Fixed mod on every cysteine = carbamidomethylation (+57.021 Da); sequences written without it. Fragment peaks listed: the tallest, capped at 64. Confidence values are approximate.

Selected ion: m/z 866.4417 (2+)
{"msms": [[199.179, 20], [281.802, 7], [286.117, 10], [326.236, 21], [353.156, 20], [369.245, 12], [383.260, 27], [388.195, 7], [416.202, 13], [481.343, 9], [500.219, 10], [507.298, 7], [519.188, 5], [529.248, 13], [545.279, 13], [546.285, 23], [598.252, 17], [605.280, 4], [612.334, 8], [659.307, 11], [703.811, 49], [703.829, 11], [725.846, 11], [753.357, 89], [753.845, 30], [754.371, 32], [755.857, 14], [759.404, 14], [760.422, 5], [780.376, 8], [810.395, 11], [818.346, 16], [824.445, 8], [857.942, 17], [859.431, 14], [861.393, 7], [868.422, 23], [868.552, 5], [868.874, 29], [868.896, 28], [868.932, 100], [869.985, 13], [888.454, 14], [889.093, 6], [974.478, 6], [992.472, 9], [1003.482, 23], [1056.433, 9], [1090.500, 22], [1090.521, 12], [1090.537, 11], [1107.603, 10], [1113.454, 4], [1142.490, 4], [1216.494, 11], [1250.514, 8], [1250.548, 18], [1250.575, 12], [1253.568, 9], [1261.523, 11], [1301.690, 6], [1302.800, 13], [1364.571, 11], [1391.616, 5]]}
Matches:
1. LIVGVCSDELTHNFK [very high, 99%]
PTMs: only the fixed ones | Calculated monoisotopic mass: 1730.8662 Da | Backbone bonds with an ion: 9 of 14 | Source protein: Choline-phosphate cytidylyltransferase A (PCYT1A, P49585) | Residues: 108-122 | Protein's organism: Homo sapiens | Observed mass: 1730.869 Da | Peptide ends: one end was not made by the enzyme | Order not fixed by the main ion series: L10-T11, H12-K15
Peaks accounted for: y4 at 545.279, y6 at 759.404, y7 at 888.454, y8 at 1003.482, y9 at 1090.521, y10 at 1250.548, y12²⁺ at 703.829, y13²⁺ at 753.357, b4 at 383.260, a2 at 199.179, p-NH3²⁺ at 857.942, int THN at 353.156

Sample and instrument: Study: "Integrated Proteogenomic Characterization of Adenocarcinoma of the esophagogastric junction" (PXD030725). The sample analysed here came from Homo sapiens. Sample conditions: material: esophagogastric junction tissue. The proteins underwent trypsin digestion. Spectra were acquired on autoflex.